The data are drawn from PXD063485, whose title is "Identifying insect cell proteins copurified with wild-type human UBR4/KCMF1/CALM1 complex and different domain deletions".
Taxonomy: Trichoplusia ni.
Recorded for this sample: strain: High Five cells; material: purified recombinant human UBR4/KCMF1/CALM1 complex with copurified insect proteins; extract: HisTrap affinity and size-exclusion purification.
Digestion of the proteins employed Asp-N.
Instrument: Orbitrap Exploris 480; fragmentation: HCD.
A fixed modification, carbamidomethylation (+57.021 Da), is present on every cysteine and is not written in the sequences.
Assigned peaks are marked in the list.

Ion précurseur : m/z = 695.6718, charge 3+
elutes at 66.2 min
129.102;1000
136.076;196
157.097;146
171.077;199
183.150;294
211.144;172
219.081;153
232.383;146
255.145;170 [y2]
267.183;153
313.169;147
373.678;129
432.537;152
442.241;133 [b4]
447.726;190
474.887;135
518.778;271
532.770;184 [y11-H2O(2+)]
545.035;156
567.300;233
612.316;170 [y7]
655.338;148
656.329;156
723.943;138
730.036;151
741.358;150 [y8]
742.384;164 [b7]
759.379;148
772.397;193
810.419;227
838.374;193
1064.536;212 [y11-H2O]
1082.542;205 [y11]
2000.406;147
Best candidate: DRGIKGDCTPLMEAASAGHV (confidence 90%)
Calculated monoisotopic mass: 2083.9779 Da | Error: +7.5 ppm | Matched intensity: 21% | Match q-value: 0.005 | Measured neutral mass: 2083.994 Da | Order not shown by the fragments: D1-I4, K5-D7, C8-T9, P10-M12, A14-G18, H19-V20